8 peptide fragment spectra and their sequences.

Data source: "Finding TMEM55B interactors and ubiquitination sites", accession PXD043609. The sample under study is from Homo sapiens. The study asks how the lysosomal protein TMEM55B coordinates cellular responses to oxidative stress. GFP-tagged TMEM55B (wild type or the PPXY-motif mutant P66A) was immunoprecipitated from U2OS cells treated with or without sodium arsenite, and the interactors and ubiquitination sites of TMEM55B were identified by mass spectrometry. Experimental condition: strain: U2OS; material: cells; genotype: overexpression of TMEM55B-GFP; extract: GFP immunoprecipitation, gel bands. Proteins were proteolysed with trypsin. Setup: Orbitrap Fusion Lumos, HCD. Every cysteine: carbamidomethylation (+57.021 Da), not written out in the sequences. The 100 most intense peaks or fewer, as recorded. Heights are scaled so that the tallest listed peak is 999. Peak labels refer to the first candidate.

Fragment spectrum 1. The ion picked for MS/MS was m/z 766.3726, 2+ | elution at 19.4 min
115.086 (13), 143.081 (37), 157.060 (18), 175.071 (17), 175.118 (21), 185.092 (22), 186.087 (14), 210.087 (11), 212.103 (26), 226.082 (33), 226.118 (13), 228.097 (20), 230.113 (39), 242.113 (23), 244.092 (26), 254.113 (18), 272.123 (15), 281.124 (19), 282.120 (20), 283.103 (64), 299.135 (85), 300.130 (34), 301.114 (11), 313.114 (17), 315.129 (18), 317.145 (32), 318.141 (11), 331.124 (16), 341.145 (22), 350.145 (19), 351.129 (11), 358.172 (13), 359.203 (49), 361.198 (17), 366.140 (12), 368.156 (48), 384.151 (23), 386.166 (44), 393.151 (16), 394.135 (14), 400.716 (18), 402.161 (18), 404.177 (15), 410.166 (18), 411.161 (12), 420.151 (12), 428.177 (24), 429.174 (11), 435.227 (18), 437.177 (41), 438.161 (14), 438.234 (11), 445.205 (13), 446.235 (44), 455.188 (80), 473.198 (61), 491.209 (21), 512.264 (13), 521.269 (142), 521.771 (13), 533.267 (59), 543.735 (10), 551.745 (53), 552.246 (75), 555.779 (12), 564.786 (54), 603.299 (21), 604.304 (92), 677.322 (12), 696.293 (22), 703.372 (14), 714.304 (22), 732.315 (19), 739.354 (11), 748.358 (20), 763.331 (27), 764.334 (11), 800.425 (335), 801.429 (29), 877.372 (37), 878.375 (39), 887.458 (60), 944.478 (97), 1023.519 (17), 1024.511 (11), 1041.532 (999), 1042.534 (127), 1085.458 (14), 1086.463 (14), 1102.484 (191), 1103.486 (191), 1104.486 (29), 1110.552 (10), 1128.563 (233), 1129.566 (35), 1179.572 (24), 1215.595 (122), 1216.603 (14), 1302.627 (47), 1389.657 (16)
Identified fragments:
175.118: y1
359.203: y3
446.235: y4
533.267: y5
604.304: y6
703.372: y7
800.425: y8
400.716: y8++
887.458: y9
944.478: y10
1041.532: y11
521.269: y11++
1128.563: y12
564.786: y12++
1215.595: y13
1302.627: y14
1389.657: y15
143.081: b2
230.113: b3
317.145: b4
404.177: b5
491.209: b6
732.315: b9
435.227: y9-H2O++
1023.519: y11-H2O
512.264: y11-H2O++
1110.552: y12-H2O
555.779: y12-H2O++
212.103: b3-H2O
299.135: b4-H2O
386.166: b5-H2O
473.198: b6-H2O
714.304: b9-H2O
115.086: a2
157.060: internal SS-H2O
175.071: internal SS
185.092: internal SP
242.113: internal SPG
254.113: internal SSP-H2O
272.123: internal SSP
438.234: internal PGSPV
521.771: y11++ M+1
801.429: y8 M+1
1042.534: y11 M+1
1129.566: y12 M+1
1216.603: y13 M+1
Possible identities:
- AASSSSPGSPVASSPSR, probability 99%

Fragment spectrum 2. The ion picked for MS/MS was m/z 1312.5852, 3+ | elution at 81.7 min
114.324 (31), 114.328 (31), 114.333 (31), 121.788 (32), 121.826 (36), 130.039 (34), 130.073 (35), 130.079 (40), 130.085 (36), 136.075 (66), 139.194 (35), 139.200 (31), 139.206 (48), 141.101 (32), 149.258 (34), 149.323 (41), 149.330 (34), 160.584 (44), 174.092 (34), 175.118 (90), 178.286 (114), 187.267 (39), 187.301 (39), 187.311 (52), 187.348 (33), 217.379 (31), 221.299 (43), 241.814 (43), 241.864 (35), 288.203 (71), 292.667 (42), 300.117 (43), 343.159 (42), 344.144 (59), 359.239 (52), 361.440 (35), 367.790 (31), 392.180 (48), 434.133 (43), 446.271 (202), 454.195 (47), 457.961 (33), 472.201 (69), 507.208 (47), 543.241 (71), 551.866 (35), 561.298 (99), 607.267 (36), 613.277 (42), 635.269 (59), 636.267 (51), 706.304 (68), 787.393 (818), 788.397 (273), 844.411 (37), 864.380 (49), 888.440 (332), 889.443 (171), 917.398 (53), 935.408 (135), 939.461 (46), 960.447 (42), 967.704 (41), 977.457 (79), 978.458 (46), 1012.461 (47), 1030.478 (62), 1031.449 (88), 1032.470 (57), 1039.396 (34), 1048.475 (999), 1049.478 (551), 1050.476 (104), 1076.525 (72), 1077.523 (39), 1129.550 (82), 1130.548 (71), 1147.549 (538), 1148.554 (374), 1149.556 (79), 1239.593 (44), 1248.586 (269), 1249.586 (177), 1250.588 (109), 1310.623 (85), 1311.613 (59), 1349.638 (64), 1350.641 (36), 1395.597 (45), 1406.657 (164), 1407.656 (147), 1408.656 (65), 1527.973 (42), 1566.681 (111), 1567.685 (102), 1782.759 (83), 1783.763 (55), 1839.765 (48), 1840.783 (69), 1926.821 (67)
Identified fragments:
175.118: y1
288.203: y2
359.239: y3
446.271: y4
561.298: y5
787.393: y7
888.440: y8
1248.586: y11
1349.638: y12
1406.657: y13
1566.681: y14
1782.759: y16
1839.765: y17
1926.821: y18
472.201: b5
543.241: b6
706.304: b7
935.408: b9
1310.623: b12
454.195: b5-H2O
917.398: b9-H2O
1030.478: b10-H2O
1129.550: b11-H2O
141.101: a2
300.117: internal PDS
344.144: internal LDD
392.180: internal YLD
434.133: internal GSEC
507.208: internal YLDD
613.277: internal PEDSAL
635.269: internal PDSTAY
136.075: Y immonium
788.397: y7 M+1
889.443: y8 M+1
1130.548: b11-H2O M+1
1249.586: y11 M+1
1250.588: y11 M+2
1350.641: y12 M+1
1407.656: y13 M+1
1408.656: y13 M+2
1567.685: y14 M+1
1783.763: y16 M+1
1840.783: y17 M+1
Possible identities:
- APDSTAYTQLVYLDDVEQSGSECGTTVCTPEDSALR, probability 99%

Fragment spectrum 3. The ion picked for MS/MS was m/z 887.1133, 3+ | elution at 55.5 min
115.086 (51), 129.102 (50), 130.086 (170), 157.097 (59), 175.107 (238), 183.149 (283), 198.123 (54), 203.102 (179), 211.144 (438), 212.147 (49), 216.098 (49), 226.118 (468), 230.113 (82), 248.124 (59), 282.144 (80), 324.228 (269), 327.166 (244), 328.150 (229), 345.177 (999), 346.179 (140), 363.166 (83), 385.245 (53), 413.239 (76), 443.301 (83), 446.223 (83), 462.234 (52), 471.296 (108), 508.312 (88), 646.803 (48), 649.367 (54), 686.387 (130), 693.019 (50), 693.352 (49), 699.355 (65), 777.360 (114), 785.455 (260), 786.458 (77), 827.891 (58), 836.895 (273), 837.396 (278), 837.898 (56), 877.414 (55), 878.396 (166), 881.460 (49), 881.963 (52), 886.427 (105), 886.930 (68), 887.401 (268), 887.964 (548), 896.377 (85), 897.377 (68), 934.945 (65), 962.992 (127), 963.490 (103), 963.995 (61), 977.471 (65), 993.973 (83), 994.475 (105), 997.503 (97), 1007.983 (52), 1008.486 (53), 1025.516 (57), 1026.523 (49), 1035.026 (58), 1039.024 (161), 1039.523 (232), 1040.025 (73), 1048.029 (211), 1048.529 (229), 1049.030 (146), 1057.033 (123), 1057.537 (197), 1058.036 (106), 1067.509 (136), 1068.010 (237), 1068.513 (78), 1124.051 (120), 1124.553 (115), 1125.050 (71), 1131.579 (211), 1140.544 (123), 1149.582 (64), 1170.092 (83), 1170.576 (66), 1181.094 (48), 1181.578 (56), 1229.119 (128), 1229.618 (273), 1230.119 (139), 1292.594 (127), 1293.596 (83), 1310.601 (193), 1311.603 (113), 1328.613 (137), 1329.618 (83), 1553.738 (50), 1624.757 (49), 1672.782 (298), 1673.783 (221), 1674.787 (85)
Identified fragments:
248.124: y2
345.177: y3
446.223: y4
1672.782: y16
836.895: y16++
993.973: y19++
1067.509: y20++
1124.051: y21++
1229.119: y23++
203.102: b2
413.239: b4
230.113: y2-H2O
327.166: y3-H2O
328.150: y3-NH3
827.891: y16-H2O++
282.144: b3-H2O
508.312: b5-H2O
175.107: a2
385.245: a4
324.228: internal PLL
363.166: internal FSQ
462.234: internal FSQV
471.296: internal PLLF
686.387: internal PLLFSQ
346.179: y3 M+1
837.396: y16++ M+1
837.898: y16++ M+2
994.475: y19++ M+1
1068.010: y20++ M+1
1068.513: y20++ M+2
1124.553: y21++ M+1
1125.050: y21++ M+2
1229.618: y23++ M+1
1230.119: y23++ M+2
1673.783: y16 M+1
1674.787: y16 M+2
Possible identities:
- TTPLLFSQVPGPGGHHHSLYSTPQT, probability 90%

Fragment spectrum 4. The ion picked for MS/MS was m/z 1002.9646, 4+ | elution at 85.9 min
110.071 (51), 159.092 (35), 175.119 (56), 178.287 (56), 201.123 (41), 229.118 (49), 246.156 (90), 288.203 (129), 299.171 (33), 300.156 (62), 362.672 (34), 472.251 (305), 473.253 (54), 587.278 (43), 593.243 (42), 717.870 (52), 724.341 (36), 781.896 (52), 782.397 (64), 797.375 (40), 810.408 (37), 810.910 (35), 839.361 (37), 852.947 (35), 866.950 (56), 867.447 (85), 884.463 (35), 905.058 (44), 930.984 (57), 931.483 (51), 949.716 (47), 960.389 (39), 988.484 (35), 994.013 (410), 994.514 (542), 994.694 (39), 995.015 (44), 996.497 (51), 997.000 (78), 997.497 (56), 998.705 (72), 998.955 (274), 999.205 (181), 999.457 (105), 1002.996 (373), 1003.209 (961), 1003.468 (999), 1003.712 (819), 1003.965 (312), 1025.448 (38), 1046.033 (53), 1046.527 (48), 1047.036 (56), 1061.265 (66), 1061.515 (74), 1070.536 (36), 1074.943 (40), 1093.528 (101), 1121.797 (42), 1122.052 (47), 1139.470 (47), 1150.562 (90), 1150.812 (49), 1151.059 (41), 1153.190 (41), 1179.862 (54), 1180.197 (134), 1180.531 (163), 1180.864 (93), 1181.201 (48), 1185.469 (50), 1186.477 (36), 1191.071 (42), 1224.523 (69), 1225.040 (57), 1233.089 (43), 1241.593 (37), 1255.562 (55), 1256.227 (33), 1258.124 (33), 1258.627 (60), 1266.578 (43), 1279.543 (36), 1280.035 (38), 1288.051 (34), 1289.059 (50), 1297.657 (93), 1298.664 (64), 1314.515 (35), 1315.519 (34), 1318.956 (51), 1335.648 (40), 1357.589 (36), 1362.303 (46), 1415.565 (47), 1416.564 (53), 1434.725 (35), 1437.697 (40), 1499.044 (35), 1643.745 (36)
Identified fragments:
175.119: y1
246.156: y2
472.251: y4
587.278: y5
724.341: y6
362.672: y6++
839.361: y7
1025.448: y8
1185.469: y9
593.243: y9++
1314.515: y10
1415.565: y11
1074.943: y17++
1288.051: y21++
884.463: b8
1070.536: b9
1297.657: b11
1434.725: b12
717.870: b12++
781.896: b13++
810.408: b14++
866.950: b15++
930.984: b16++
996.497: b17++
1046.033: b18++
1179.862: b29+++
1279.543: y21-NH3++
998.705: parent-NH3++++
299.171: internal QGI
110.071: H immonium
159.092: W immonium
473.253: y4 M+1
782.397: b13++ M+1
810.910: b14++ M+1
867.447: b15++ M+1
931.483: b16++ M+1
997.000: b17++ M+1
997.497: b17++ M+2
998.955: parent-NH3++++ M+1
999.205: parent-NH3++++ M+2
999.457: parent-NH3++++ M+3
1046.527: b18++ M+1
1047.036: b18++ M+2
1180.197: b29+++ M+1
1180.531: b29+++ M+2
1180.864: b29+++ M+3
1186.477: y9 M+1
1280.035: y21-NH3++ M+1
1298.664: b11 M+1
1315.519: y10 M+1
1416.564: y11 M+1
Possible identities:
- GRPEIPSFWLNHQGIQMVCETLTECWDHDPEAR, probability 99%

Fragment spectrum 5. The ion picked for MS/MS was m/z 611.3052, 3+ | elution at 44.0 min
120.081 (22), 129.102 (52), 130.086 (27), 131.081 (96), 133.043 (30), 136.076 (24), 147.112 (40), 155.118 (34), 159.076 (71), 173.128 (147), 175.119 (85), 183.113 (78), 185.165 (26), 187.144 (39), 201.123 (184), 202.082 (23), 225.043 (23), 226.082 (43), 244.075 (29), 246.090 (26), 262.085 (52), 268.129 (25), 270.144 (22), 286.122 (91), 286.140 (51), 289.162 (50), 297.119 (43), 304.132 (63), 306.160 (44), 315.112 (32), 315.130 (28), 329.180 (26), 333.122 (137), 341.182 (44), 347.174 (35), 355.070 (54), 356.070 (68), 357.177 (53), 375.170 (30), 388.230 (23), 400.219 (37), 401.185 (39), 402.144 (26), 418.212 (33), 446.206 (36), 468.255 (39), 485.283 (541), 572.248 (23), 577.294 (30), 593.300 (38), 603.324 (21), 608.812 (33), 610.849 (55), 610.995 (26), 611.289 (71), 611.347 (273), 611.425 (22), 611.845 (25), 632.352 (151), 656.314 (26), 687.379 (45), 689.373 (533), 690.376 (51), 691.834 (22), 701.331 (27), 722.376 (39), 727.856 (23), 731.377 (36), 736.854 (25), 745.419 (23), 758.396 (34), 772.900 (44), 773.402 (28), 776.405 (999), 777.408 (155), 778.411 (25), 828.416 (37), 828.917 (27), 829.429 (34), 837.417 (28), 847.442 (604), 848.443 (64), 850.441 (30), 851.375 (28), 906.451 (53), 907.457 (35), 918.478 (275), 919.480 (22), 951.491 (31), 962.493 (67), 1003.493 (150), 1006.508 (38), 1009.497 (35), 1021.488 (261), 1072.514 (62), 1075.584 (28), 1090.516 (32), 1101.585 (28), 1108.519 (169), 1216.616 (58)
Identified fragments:
147.112: y1
745.419: y6
1101.585: y9
1216.616: y10
608.812: y10++
722.376: y12++
772.900: y13++
837.417: y14++
159.076: b2
129.102: y1-H2O
130.086: y1-NH3
828.416: y14-H2O++
131.081: a2
773.402: y13++ M+1
828.917: y14-H2O++ M+1
Possible identities:
- SAETNIDQDINNLKEK, probability 90%

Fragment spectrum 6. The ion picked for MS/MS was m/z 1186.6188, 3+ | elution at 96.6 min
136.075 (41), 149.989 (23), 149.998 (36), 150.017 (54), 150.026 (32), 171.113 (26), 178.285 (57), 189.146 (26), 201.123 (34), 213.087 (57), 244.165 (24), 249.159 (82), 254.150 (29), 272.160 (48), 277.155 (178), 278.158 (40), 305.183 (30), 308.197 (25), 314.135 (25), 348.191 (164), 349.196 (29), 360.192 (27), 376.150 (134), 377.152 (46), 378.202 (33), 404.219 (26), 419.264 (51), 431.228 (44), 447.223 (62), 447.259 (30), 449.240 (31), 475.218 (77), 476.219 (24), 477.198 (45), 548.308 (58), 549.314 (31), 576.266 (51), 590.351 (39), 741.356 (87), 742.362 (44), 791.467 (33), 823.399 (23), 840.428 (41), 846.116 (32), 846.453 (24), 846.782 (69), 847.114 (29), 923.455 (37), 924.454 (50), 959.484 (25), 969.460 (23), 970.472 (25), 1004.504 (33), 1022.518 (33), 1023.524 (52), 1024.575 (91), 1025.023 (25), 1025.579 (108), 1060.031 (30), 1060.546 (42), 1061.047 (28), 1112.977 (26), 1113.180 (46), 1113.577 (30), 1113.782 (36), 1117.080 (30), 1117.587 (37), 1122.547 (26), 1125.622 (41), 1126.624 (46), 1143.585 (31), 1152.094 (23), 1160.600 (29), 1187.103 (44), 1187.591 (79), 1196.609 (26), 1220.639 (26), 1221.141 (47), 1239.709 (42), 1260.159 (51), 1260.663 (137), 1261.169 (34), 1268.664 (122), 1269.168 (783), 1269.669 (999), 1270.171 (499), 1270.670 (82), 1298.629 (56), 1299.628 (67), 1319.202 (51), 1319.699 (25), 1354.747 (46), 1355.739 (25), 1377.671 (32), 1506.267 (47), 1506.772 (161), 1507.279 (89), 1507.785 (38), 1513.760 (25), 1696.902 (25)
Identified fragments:
305.183: y3
590.351: y6
1024.575: y10
1125.622: y11
1696.902: y16
1268.664: y24++
277.155: b2
348.191: b3
447.259: b4
548.308: b5
923.455: b8
1022.518: b9
201.123: y2-NH3
1260.159: y24-NH3++
1004.504: b9-H2O
249.159: a2
419.264: a4
254.150: internal AVT-H2O
272.160: internal AVT
308.197: internal PPL
314.135: internal TPD
360.192: internal YVP
376.150: internal PDY
475.218: internal PDYV
477.198: internal TPDY
136.075: Y immonium
278.158: b2 M+1
349.196: b3 M+1
377.152: internal PDY M+1
476.219: internal PDYV M+1
549.314: b5 M+1
1025.579: y10 M+1
1126.624: y11 M+1
1260.663: y24-NH3++ M+1
1261.169: y24-NH3++ M+2
Possible identities:
- YLAVTPDYVPPLGNFDVETLDITPHTVTAISAK, probability 90%

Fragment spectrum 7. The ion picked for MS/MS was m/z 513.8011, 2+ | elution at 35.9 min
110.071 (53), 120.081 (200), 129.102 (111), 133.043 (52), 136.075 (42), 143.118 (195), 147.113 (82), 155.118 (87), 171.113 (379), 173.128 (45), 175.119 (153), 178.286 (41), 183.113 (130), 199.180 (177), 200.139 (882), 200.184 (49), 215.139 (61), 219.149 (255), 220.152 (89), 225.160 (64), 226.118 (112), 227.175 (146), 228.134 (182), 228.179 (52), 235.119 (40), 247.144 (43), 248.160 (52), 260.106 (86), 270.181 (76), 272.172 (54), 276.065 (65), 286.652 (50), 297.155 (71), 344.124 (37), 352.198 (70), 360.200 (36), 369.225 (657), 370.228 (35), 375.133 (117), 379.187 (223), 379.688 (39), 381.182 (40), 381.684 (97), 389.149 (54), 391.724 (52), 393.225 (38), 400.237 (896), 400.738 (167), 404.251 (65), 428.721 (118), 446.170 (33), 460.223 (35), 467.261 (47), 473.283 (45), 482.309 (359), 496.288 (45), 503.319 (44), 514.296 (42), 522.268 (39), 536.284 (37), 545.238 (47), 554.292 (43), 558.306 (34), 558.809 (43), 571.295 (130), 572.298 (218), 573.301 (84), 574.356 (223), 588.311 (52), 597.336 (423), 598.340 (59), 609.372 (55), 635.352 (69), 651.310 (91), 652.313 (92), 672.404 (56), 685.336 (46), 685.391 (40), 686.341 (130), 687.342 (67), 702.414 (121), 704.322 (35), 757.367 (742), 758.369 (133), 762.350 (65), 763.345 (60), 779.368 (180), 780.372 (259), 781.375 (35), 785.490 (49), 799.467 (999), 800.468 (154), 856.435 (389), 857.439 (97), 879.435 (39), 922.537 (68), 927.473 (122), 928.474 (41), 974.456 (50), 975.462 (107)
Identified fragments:
147.113: y1
404.251: y4
503.319: y5
574.356: y6
702.414: y7
799.467: y8
400.237: y8++
228.134: b2
129.102: y1-H2O
685.391: y7-NH3
391.724: y8-NH3++
200.139: a2
297.155: internal PQA
467.261: internal PQAVA
554.292: internal PQAVAS
400.738: y8++ M+1
800.468: y8 M+1
Possible identities:
- NLPQAVASVK, probability 99%

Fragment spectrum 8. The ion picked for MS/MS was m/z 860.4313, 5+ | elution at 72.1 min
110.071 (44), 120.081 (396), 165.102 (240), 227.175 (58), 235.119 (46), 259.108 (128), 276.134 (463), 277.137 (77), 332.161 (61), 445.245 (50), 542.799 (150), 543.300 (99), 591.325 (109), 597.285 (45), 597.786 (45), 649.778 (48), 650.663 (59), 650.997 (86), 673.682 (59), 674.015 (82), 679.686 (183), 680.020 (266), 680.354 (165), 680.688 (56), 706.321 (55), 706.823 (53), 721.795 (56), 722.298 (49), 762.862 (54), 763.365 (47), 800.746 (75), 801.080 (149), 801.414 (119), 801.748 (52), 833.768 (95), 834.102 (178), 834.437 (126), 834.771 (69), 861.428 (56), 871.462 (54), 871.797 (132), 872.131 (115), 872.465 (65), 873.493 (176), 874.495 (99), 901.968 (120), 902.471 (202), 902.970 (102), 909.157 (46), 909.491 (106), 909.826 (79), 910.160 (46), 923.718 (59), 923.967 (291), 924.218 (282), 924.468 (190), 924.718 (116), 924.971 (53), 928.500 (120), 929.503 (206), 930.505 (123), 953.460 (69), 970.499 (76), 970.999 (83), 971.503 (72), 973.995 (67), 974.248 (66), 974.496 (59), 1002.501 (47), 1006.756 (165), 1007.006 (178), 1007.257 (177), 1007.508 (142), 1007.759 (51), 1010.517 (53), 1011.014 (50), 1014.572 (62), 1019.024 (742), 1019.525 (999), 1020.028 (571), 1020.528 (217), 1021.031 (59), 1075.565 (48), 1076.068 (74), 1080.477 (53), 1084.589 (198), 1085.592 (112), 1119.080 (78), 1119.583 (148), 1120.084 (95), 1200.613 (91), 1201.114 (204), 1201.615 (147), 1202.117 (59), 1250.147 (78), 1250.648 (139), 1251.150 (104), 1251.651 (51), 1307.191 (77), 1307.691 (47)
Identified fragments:
591.325: y5
873.493: y8
1084.589: y10
542.799: y10++
901.968: y17++
970.499: y18++
1019.024: y19++
679.686: y19+++
1075.565: y20++
1119.080: y21++
1200.613: y22++
800.746: y22+++
1250.147: y23++
833.768: y23+++
871.462: y24+++
909.157: y25+++
276.134: b2
165.102: y3-H2O++
1010.517: y19-NH3++
259.108: b2-NH3
721.795: b13-H2O++
227.175: internal IL
235.119: internal PH
332.161: internal MSL
110.071: H immonium
120.081: F immonium
277.137: b2 M+1
543.300: y10++ M+1
680.020: y19+++ M+1
680.354: y19+++ M+2
680.688: y19+++ M+3
722.298: b13-H2O++ M+1
801.080: y22+++ M+1
801.414: y22+++ M+2
801.748: y22+++ M+3
834.102: y23+++ M+1
834.437: y23+++ M+2
834.771: y23+++ M+3
871.797: y24+++ M+1
872.131: y24+++ M+2
872.465: y24+++ M+3
874.495: y8 M+1
902.471: y17++ M+1
902.970: y17++ M+2
909.491: y25+++ M+1
909.826: y25+++ M+2
910.160: y25+++ M+3
970.999: y18++ M+1
971.503: y18++ M+2
1011.014: y19-NH3++ M+1
1019.525: y19++ M+1
1020.028: y19++ M+2
1020.528: y19++ M+3
1076.068: y20++ M+1
1085.592: y10 M+1
1119.583: y21++ M+1
1120.084: y21++ M+2
1201.114: y22++ M+1
1201.615: y22++ M+2
1202.117: y22++ M+3
1250.648: y23++ M+1
1251.150: y23++ M+2
1251.651: y23++ M+3
Possible identities:
- FQMSLPGHEDCGTILIVYSIPHGIQGPEHPNPGKPFTAR, probability 90%